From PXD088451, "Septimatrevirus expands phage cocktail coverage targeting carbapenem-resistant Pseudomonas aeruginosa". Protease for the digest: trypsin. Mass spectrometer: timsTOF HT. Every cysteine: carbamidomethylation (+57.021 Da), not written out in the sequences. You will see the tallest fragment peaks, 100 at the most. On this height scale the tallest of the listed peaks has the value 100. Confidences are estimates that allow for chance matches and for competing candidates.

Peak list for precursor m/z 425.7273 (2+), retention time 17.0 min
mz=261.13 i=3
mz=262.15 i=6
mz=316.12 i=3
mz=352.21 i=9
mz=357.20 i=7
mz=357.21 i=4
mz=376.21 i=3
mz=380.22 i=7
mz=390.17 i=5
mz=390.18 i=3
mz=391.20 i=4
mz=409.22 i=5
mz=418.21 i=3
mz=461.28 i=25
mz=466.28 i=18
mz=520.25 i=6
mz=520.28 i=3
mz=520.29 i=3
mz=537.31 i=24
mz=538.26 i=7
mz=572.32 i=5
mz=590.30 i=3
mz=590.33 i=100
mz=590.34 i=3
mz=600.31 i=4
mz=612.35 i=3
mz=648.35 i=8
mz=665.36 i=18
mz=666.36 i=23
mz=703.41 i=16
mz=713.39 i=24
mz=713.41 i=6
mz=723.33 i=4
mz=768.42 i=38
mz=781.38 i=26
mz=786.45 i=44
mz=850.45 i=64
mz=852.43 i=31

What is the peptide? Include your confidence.
M(ox)LEKASR (90%)

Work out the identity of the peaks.
262.15 is y2+; 461.28 is y4+; 590.33 is y5+; 703.41 is y6+; 352.21 is y6++; 261.13 is b2+; 390.17 is b3+; 572.32 is y5-H2O+; 850.45 is parent+
Looks chimeric with: ADEAYRK, charge 2, m/z 426.71; its peaks: 316.12 is b3+; 466.28 is y3+; 537.31 is y4+; 666.36 is y5+; 781.38 is y6+